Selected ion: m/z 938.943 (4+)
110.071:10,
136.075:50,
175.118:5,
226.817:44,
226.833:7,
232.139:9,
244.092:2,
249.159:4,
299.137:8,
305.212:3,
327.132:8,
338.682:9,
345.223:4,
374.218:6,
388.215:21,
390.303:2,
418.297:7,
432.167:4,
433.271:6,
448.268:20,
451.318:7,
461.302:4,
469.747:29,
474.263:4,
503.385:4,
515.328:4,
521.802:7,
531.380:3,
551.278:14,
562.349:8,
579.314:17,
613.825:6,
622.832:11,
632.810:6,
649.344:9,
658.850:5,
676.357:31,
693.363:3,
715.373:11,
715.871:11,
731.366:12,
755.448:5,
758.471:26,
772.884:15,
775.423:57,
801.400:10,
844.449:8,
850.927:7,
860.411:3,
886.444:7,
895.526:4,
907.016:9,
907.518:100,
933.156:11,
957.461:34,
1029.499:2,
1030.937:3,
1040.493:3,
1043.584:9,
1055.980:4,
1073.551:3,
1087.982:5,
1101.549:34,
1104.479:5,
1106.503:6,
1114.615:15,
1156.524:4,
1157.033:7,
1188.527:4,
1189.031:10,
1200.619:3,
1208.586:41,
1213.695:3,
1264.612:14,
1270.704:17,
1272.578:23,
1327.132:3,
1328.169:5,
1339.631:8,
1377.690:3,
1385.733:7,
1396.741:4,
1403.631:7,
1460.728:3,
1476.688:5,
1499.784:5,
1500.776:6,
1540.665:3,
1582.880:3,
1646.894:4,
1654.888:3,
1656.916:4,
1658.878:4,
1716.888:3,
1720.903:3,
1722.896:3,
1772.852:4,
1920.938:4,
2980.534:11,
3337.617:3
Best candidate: [+304.2071]-QENVYYYITTLNENYHMPAM[+15.9949]PEGAEEGIR - firm, 99%
PTMs: a TMTpro tag on the N-terminus and oxidation on M20
Explained intensity: 38%
Backbone bonds with an ion: 16 of 28
Observed mass: 3751.743 Da
Peak labels: b4 at 775.423, imm(Y) at 136.075, y12-CH4SO at 1208.586, b6 at 1101.549, y9 at 957.461, b3 at 676.357, y12 at 1272.578, b7 at 1264.612, y7 at 731.366, imm(H) at 110.071, y21++ isotope at 1189.031, y13-CH4SO at 1339.631, y13 at 1403.631, y21-CH4SO++ isotope at 1157.033, b1 at 433.271, y1 at 175.118, y14-CH4SO at 1476.688, y21++ at 1188.527, y4 at 474.263, y21-CH4SO++ at 1156.524, y3 at 345.223, internal YHM at 432.167, y10-CH4SO at 1040.493, y18++ at 1030.937, b9-H2O at 1460.728, b8 at 1377.690, a6 at 1073.551, y8 at 860.411, whole tag at 305.212, y14 at 1540.665
Likely co-fragmented peptide: [+304.2071]-GVTPVHFDSANDGVAAASEAVNLLR/3 at m/z 938.83, with b2 at 461.302, y4 at 515.328, b3 at 562.349, b5 at 758.471, b6 at 895.526, y10 at 1043.584, y11 at 1114.615, y13 at 1270.704, y14 at 1385.733, y15 at 1499.784

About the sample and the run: The peptides result from digestion with trypsin. Recorded on Orbitrap Fusion Lumos.